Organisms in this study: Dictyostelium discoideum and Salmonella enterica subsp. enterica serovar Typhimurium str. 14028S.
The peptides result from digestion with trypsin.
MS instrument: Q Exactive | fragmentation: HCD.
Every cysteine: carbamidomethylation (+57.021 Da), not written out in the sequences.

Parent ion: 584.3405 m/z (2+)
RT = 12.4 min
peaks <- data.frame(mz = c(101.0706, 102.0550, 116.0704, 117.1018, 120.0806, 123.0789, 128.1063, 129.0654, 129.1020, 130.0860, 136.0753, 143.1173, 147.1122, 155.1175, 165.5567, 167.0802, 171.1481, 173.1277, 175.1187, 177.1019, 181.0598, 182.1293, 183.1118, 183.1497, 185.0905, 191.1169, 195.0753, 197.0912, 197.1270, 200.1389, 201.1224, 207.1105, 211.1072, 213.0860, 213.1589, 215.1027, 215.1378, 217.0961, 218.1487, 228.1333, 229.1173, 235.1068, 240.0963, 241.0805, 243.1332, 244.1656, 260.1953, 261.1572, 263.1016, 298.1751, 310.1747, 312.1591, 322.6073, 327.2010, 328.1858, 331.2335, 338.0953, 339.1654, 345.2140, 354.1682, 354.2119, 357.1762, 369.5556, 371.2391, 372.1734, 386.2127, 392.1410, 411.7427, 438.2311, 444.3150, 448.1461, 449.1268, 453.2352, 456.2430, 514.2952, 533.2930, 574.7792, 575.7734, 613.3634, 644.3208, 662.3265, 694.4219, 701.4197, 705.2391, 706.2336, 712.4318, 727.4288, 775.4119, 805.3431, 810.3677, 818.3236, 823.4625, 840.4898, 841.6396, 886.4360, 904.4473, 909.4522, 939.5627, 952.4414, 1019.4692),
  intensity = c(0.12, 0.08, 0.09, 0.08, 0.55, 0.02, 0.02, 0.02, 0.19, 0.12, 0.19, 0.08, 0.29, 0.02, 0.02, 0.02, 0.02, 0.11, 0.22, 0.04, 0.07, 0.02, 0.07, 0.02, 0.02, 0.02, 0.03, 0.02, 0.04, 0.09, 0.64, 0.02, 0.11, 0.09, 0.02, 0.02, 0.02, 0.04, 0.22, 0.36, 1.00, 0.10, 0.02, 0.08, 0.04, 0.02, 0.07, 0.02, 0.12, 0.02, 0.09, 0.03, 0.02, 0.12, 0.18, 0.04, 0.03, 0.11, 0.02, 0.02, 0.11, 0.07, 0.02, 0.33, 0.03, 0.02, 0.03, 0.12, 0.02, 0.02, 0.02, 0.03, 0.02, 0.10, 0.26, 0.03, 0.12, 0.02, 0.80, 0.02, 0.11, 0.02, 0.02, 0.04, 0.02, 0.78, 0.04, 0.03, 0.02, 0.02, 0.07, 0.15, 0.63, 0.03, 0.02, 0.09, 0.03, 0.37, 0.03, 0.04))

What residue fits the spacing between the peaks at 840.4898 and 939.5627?
The gap is 99.0729, which matches valine (V), residue mass 99.0684.

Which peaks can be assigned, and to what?
175.1187  y_1
371.2391  y_3
514.2952  y_4
613.3634  y_5
712.4318  y_6
840.4898  y_7
939.5627  y_8
229.1173  b_2
328.1858  b_3
456.2430  b_4
354.2119  y_3-NH3
694.4219  y_6-H2O
823.4625  y_7-NH3
411.7427  y_7-H2O++
211.1072  b_2-H2O
310.1747  b_3-H2O
438.2311  b_4-H2O
201.1224  a_2
197.1270  internal-PV
200.1389  internal-VQ-CO
215.1378  internal-VE[Methyl]-CO
228.1333  internal-VQ
243.1332  internal-VE[Methyl]
327.2010  internal-VQV
339.1654  internal-EVQ-H2O
357.1762  internal-EVQ
101.0706  imm Q
102.0550  imm E

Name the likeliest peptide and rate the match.
VEVQVVE[Methyl]PVR
ID confidence: 0.90
Competing matches: n/a

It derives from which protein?
Major vault protein beta (mvpB, P54659, Dictyostelium discoideum), residues 163 to 172.

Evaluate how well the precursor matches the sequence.
The calculated m/z equals 584.3402; accordingly, the error equals +0.4 ppm.

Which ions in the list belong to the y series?
y1, y3, y4, y5, y6, y7 and y8.

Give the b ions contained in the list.
b2, b3 and b4.